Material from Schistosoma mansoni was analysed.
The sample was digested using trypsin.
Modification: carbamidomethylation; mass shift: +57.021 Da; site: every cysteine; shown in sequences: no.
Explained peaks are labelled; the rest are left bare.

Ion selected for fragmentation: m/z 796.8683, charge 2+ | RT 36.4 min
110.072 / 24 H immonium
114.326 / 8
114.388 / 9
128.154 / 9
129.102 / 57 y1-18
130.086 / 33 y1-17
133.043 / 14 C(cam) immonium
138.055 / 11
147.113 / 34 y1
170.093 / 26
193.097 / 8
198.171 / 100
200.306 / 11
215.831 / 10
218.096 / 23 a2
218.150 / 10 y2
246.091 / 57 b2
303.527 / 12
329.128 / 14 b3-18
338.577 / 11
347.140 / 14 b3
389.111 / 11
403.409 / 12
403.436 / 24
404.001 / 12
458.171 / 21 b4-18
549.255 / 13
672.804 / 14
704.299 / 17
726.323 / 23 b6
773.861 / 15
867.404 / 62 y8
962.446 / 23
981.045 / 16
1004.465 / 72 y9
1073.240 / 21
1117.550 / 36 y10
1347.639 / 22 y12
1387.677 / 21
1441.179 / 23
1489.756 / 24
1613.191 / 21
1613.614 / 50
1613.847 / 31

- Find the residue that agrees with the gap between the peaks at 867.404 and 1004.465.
  Measured gap 137.061 versus residue mass 137.059: a match to histidine (H).

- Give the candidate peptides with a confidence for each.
  NMTELHASSICMAK, high, 99%

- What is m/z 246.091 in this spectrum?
  It is b2 at m/z 246.091: the first 2 residues (NM), charge 1+.

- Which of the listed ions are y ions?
  y1, y2, y8, y9, y10 and y12.

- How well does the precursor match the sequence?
  The m/z calculates to 796.8651, so the error is +4.0 ppm.